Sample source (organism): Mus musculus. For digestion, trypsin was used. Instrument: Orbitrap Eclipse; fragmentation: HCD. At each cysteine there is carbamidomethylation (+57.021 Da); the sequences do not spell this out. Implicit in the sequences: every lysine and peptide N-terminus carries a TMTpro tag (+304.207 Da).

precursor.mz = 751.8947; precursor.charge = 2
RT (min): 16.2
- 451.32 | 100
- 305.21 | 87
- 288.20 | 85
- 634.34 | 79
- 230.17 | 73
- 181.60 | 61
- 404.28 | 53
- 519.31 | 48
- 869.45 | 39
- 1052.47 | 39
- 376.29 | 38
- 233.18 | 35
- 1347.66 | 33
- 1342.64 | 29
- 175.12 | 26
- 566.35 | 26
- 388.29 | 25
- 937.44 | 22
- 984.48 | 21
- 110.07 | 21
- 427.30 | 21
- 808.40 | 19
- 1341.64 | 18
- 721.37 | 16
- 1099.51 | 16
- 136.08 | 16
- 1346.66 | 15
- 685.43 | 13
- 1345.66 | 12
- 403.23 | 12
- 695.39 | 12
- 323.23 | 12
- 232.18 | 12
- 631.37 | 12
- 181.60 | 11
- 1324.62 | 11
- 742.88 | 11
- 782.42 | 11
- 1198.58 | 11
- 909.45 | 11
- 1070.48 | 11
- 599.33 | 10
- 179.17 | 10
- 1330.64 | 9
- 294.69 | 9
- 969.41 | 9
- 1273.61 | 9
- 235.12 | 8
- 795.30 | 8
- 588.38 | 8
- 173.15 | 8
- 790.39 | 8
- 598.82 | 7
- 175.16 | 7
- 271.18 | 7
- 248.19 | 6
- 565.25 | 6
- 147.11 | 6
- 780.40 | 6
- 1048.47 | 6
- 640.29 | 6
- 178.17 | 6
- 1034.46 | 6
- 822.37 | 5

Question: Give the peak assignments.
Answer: 451.32 y1+; 566.35 y2+; 695.39 y3+; 782.42 y4+; 869.45 y5+; 984.48 y6+; 1099.51 y7+; 404.28 b1+; 519.31 b2+; 634.34 b3+; 721.37 b4+; 808.40 b5+; 937.44 b6+; 1052.47 b7+; 790.39 b5-H2O+; 1034.46 b7-H2O+; 376.29 a1+; 780.40 a5+; 909.45 a6+; 742.88 p-H2O++; 305.21 tag ion

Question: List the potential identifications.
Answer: VDDSSEDK
Match probability: 0.99

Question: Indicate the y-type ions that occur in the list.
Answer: y1, y2, y3, y4, y5, y6 and y7.

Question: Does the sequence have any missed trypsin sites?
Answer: Missed sites: 0.

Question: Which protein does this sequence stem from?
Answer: Alanine--tRNA ligase, cytoplasmic (Aars1, Q8BGQ7), residues 551 to 558.

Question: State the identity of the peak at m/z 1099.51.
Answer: m/z 1099.51 is labelled y7+, which refers to the last 7 residues (DDSSEDK), charge 1+.